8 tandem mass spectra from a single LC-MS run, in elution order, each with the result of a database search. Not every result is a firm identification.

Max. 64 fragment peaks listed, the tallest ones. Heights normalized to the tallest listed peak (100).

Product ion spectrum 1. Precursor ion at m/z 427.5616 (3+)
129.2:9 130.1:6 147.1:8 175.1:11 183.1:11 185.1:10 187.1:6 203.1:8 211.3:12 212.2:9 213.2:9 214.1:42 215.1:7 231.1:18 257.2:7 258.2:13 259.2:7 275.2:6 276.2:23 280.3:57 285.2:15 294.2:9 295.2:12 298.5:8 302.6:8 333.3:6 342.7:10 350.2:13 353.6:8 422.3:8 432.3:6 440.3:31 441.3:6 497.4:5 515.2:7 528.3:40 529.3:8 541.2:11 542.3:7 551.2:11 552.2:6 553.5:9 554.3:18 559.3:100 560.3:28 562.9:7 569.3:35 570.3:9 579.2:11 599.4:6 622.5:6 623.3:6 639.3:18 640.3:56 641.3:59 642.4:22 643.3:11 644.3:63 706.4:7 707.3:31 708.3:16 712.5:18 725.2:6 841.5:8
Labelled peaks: 175.1 -> y1 +R, 440.3 -> y3 +QH, 569.3 -> y4 +E, 285.2 -> y4 2+, 640.3 -> y5 +A, 214.1 -> y5 3+, 528.3 -> b4, 641.3 -> b5 +I, 712.5 -> b6 +A, 841.5 -> b7 +E, 551.2 -> y4-H2O, 497.4 -> y8-H2O 2+, 295.2 -> y2-NH3 or y7 3+, 441.3 -> y3 iso1, 529.3 -> b4 iso1, 570.3 -> y4 iso1, 642.4 -> b5 iso1
Candidates:
1) LREEIAEQHR | fairly high, 90%
Molecular formula: C53H89N19O18
Calculated mass: 1279.6633 Da
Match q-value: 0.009
From protein: Formate acetyltransferase 1 (pflB, P09373)
Precursor neutral mass: 1279.663 Da
Order taken from the database: L1-E4, Q8-H9

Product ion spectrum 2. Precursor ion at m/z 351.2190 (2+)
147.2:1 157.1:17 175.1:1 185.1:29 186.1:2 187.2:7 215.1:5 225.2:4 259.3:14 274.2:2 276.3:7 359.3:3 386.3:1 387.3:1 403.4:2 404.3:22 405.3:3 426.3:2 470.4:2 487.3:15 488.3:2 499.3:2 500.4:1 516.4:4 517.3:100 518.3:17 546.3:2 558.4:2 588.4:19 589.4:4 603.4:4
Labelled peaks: 175.1 -> y1 +R, 276.3 -> y2 +T, 517.3 -> y5 +AGI, 588.4 -> y6 +A, 185.1 -> b2 +LA, 426.3 -> b5 +AGI, 157.1 -> a2 or y1-H2O, 259.3 -> y5 2+ or y2-NH3, 518.3 -> y5 iso1, 589.4 -> y6 iso1
Candidates:
1) LAAGITR | very low, 30%
2) LAAGLTR | very low, 30%
3) IAVATAR | very low, 5%
Precursor neutral mass: 700.423 Da

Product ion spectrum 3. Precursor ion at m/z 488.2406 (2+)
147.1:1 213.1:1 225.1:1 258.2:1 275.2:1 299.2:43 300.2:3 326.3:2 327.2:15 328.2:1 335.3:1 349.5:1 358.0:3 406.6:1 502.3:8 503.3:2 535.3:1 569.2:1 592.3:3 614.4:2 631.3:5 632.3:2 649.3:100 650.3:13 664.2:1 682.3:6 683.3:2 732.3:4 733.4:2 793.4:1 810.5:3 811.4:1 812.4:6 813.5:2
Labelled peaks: 147.1 -> y1 +K, 592.3 -> y6, 649.3 -> y7 +G, 812.4 -> y8 +Y, 327.2 -> b2 +YY, 631.3 -> y7-H2O, 299.2 -> a2, 650.3 -> y7 iso1, 813.5 -> y8 iso1
Candidates:
1) YYGGSISTK | fairly high, 95%
Molecular formula: C44H66N10O15
Calculated mass: 974.4709 Da
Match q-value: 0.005
Precursor neutral mass: 974.467 Da
Order taken from the database: G4-T8

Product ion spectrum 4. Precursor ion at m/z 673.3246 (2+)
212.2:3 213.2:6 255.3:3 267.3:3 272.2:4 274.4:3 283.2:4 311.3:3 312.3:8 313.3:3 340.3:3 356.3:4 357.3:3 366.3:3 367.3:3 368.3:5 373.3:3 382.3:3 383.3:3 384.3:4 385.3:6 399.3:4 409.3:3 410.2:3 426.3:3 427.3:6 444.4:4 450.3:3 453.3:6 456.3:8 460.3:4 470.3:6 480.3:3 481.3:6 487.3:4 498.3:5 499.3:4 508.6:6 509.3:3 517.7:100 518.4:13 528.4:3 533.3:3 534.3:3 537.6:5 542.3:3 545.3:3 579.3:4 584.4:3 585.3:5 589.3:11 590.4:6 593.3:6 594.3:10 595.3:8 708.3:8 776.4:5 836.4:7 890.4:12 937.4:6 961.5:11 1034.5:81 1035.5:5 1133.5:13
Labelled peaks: -
Candidates: unknown
Precursor neutral mass: 1344.635 Da

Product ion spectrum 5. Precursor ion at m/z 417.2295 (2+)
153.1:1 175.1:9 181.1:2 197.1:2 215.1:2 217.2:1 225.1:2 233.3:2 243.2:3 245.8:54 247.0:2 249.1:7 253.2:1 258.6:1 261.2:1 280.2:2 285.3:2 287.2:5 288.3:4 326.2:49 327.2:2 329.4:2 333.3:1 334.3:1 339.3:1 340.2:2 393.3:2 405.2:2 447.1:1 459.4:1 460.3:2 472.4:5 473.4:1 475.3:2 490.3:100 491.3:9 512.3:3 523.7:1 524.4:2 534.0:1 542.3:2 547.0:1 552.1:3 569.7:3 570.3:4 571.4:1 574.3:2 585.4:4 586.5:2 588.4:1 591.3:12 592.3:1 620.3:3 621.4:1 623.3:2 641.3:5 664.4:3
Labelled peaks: 175.1 -> y1 +R, 393.3 -> y3 +FA, 490.3 -> y4 +P, 245.8 -> y4 2+, 591.3 -> y5 +T, 243.2 -> b2 +EL, 574.3 -> y5-NH3, 225.1 -> b2-H2O, 326.2 -> b3-H2O, 570.3 -> b5-H2O, 641.3 -> b6-H2O, 215.1 -> a2, 491.3 -> y4 iso1, 571.4 -> b5-H2O iso1, 592.3 -> y5 iso1
Candidates:
1) ELTPFAR | fairly high, 85%
Molecular formula: C38H60N10O11
Calculated mass: 832.4443 Da
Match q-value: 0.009
Precursor neutral mass: 832.444 Da
Order taken from the database: E1-L2, F5-A6

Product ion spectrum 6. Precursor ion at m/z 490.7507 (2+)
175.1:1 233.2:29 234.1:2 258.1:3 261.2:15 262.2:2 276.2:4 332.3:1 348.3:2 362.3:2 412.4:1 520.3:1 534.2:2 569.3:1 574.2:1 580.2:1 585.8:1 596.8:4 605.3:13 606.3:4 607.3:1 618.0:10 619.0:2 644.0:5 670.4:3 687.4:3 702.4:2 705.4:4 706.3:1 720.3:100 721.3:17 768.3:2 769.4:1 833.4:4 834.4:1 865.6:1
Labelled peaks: 276.2 -> y2 +EK, 605.3 -> y5 +LTD, 720.3 -> y6 +D, 833.4 -> y7 +I, 261.2 -> b2 +FI, 705.4 -> b6, 258.1 -> y2-H2O, 702.4 -> y6-H2O, 687.4 -> b6-H2O, 233.2 -> a2, 348.3 -> a3, 606.3 -> y5 iso1, 706.3 -> b6 iso1, 721.3 -> y6 iso1
Candidates:
1) FIDLTDEK | fairly high, 90%
Molecular formula: C44H69N9O16
Calculated mass: 979.4862 Da
Precursor neutral mass: 979.487 Da
Order taken from the database: L4-D6, E7-K8

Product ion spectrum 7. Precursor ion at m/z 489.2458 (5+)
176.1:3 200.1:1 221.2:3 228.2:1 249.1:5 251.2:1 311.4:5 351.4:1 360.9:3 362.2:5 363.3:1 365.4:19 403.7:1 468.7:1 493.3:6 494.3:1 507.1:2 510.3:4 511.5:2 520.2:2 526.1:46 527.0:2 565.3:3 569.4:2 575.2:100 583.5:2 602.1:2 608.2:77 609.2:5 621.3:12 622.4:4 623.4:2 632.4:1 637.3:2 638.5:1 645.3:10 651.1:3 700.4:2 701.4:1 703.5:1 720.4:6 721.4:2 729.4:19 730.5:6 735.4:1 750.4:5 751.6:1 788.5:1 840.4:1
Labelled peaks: 507.1 -> y12 3+, 526.1 -> y13 3+ +G, 575.2 -> y14 3+ +F, 608.2 -> y15 3+ +V, 493.3 -> b4, 621.3 -> b5 +Q, 311.4 -> b5 2+, 720.4 -> b6 +V, 360.9 -> b6 2+, 362.2 -> b3-H2O, 363.3 -> b3-H2O iso1, 494.3 -> b4 iso1, 622.4 -> b5 iso1, 721.4 -> b6 iso1
Candidates:
1) HIEIQVFGDTHNNHVHLFER | fairly high, 95%
Molecular formula: C109H160N34O31
Calculated mass: 2441.1989 Da
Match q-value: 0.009
From protein: Acetyl-CoA carboxylase biotin carboxylase subunit (B9G79_00425, A0A1Z3N3U8)
Precursor neutral mass: 2441.193 Da
Order taken from the database: H1-I4, D9-R20

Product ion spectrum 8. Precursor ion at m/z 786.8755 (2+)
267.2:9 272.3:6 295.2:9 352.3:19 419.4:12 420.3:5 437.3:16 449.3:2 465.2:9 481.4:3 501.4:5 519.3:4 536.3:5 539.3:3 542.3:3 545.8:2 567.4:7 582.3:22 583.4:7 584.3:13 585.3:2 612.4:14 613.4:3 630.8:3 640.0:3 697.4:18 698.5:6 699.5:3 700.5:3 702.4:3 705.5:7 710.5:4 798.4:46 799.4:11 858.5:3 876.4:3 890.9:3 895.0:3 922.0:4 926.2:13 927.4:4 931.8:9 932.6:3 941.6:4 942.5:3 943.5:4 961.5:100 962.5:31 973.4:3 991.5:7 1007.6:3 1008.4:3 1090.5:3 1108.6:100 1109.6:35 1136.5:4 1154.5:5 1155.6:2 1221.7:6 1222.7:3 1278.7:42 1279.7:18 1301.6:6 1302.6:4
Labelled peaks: -
Candidates: unassigned
Precursor neutral mass: 1571.736 Da

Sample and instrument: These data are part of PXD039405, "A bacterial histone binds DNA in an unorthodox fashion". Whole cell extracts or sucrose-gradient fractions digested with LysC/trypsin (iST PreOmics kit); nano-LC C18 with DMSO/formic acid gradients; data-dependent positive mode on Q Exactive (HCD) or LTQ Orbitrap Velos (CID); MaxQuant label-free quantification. Sample details: organism: Bdellovibrio bacteriovorus; material: cells; extract: sucrose gradient top fraction (soluble cytosolic proteins); method: LTQ Orbitrap Velos, CID, 120 min stepped gradient. The proteins were cleaved with trypsin. Ion dissociation was performed by CID. The fragment scans are low resolution (about ±0.5 m/z).